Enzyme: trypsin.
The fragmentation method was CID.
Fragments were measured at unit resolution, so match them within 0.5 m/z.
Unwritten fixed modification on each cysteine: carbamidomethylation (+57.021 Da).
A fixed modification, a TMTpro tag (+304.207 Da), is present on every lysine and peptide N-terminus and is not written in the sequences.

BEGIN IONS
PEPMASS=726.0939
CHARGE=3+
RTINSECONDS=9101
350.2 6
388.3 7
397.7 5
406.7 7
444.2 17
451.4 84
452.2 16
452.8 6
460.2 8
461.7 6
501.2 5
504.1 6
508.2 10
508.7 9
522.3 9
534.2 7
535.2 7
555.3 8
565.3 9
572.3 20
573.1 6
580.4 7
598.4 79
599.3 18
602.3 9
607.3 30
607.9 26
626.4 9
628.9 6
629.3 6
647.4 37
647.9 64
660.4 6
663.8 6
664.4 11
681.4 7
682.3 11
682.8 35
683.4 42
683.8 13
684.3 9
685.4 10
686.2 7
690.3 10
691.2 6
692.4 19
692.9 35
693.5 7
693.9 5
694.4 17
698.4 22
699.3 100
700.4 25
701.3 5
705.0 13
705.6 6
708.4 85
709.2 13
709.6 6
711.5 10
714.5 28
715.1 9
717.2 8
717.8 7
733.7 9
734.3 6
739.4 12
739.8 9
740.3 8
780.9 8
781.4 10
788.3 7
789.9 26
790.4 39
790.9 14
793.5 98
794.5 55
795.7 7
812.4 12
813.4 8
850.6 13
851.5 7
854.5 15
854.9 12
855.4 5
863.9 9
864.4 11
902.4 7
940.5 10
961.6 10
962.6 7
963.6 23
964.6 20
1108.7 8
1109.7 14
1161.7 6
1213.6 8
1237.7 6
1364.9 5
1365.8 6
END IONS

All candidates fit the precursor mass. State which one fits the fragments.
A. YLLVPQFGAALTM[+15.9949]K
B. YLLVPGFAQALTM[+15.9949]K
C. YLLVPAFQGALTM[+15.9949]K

Pick C, YLLVPAFQGALTM[+15.9949]K. A count of matched b and y ions gives 11 for A, 11 for B and 16 for C.

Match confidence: 0.99
Marked peaks:
y1: 451.4
y2: 598.4
y3: 699.3
y3(2+): 350.2
y4: 812.4
y4(2+): 406.7
y6: 940.5
y10(2+): 692.9
b3: 694.4
b4: 793.5
b6: 961.6
b7: 1108.7
b9(2+): 647.4
b10: 1364.9
b10(2+): 683.4
b11(2+): 739.4
b12(2+): 790.4
y2-18: 580.4
y3-18: 681.4
y10-18: 1365.8
b12-18(2+): 780.9
y1 13C: 452.2
y2 13C: 599.3
y3 13C: 700.4
b4 13C: 794.5
y4 13C: 813.4
b6 13C: 962.6